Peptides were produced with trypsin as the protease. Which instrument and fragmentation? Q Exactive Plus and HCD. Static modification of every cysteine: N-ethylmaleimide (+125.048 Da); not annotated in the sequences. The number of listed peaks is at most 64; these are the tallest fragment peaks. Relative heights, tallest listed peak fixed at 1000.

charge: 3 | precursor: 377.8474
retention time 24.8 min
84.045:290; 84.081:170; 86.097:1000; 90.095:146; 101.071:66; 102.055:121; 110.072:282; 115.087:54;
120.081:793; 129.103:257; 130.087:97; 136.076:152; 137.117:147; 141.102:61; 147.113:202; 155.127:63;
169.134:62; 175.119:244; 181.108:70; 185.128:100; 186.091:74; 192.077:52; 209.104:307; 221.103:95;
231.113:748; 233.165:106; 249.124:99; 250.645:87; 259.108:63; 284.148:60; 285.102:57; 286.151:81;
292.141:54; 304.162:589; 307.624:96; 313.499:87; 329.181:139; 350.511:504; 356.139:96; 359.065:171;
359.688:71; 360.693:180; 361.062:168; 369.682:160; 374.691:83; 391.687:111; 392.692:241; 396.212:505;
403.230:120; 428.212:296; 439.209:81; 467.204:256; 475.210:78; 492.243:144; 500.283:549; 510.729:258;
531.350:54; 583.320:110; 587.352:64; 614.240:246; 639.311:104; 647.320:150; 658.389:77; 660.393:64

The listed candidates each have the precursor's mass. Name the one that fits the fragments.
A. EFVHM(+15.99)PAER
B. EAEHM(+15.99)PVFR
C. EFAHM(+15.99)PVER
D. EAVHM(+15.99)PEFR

Best fit: C

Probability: 99%
Fragment assignments:
- E-H2O immonium, 84.045
- a1, 102.055
- H immonium, 110.072
- F immonium, 120.081
- y1, 175.119
- a2, 249.124
- y4 2+, 250.645
- b2-H2O, 259.108
- y2-H2O, 286.151
- y2, 304.162
- b5-H2O 2+, 307.624
- int(AHM(+15.99)), 356.139
- y6-CH4SO 2+, 360.693
- y6 2+, 392.692
- y7-CH4SO 2+, 396.212
- y3, 403.230
- y7 2+, 428.212
- b4-H2O, 467.204
- y4, 500.283
- y5-CH4SO, 583.320
- b5-H2O, 614.240
- y5, 647.320